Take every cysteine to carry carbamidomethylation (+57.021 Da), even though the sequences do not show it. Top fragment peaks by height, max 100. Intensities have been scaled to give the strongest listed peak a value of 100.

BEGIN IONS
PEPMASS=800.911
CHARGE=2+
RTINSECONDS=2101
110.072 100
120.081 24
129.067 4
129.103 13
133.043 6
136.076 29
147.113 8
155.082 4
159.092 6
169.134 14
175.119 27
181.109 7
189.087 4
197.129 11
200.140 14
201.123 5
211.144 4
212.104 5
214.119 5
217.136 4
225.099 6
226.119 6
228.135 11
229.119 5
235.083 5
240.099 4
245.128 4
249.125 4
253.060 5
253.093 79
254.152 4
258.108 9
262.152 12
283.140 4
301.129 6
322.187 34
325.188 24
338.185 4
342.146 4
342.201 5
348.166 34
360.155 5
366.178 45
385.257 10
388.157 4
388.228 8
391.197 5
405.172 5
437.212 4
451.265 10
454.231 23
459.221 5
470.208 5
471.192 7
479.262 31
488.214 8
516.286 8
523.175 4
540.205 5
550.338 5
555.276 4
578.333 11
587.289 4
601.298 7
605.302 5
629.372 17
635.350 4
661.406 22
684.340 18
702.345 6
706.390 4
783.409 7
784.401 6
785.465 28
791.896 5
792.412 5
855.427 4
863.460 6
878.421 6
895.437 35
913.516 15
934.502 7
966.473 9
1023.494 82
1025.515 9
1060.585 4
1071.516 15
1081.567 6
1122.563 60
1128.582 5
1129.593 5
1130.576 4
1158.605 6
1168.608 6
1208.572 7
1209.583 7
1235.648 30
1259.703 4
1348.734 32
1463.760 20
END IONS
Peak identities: imm. H 110.072, internal GA 129.067, imm. Y 136.076, y1 175.119, internal DL-CO 201.123, internal PL 211.144, a2 225.099, internal GAP 226.119, internal VGA 228.135, internal DL 229.119, b2-H2O 235.083, b2 253.093, y2 262.152, internal VGAP 325.188, a3 338.185, internal DLL 342.201, b3-H2O 348.166, b3 366.178, y3 391.197, a4 451.265, b4 479.262, a5 550.338, b5 578.333, b6 635.350, b7 706.390, y7 895.437, y8 966.473, y9 1023.494, y10 1122.563, y11 1235.648, y12 1348.734, y13 1463.760
Sequence: HDLLVGAPLYMESR 99%
Modifications: none; Elemental formula: C71H113N19O21S; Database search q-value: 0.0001; Source protein: Integrin alpha-IIb (ITGA2B, P08514); Position in protein: 335-348; Order not fixed by the main ion series: P8-M11

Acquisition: Organism of origin: Homo sapiens. The study asks how growing human bone marrow mesenchymal stem cells as 3D aggregates under wave motion changes the yield, cargo and function of their extracellular vesicles compared with standard 2D culture. EV protein cargo from 2D and 3D cultures was profiled by proteomics in triplicate, with each sample split into high-pH fractions. Sample conditions: strain: primary bone marrow mesenchymal stem cells; material: extracellular vesicles from conditioned medium; treatment: 3D dynamic aggregate culture; medium: alpha-MEM with 10% EV-depleted fetal bovine serum; extract: PEG precipitation, S-trap digest, high pH reversed-phase fractionation. The proteins underwent trypsin digestion. Measurements were performed with Q Exactive HF as the instrument.